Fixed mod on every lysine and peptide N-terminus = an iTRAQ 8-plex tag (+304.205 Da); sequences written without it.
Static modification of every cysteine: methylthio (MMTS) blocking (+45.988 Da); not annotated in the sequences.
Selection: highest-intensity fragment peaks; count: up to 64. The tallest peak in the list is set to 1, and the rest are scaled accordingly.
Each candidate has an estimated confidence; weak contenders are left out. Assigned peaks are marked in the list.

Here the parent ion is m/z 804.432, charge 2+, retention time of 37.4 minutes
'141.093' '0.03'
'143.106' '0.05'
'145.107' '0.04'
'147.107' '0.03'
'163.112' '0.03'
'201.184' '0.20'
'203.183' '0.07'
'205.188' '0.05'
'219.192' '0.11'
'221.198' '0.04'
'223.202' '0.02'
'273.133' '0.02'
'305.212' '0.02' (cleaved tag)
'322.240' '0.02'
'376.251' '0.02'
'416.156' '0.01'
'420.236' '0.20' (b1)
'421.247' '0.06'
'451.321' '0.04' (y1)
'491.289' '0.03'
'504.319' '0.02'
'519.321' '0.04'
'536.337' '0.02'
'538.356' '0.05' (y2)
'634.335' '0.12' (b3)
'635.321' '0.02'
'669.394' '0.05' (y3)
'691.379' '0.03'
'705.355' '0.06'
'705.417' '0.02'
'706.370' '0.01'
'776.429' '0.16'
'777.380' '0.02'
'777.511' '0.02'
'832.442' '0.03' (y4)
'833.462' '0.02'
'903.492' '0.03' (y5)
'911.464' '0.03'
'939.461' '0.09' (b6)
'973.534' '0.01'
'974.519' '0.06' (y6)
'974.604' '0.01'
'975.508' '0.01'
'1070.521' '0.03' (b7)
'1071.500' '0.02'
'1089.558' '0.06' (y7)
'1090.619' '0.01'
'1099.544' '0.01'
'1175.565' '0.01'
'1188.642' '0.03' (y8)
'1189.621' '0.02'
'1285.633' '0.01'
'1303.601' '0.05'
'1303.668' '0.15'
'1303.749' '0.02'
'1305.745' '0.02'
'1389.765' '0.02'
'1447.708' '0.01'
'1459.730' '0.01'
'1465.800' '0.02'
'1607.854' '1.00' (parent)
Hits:
- DVDAAYMSK	very high, 99%
PTMs: only the fixed ones | Chemical formula: C56[13C]14H114N16[15N]2O22S | Calculated monoisotopic mass: 1606.8486 Da | Explained intensity: 51% | Cleavages seen: 8 of 8

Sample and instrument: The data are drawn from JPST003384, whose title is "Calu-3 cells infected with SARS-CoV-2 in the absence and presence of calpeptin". Biological source: Homo sapiens. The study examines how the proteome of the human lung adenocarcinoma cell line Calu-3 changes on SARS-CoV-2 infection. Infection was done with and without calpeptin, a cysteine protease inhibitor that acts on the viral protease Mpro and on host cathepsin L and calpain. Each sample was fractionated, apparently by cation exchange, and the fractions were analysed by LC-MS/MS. Recorded for this sample: strain: Calu-3; material: cells. Proteins were proteolysed with trypsin. Source instrument: TripleTOF 5600.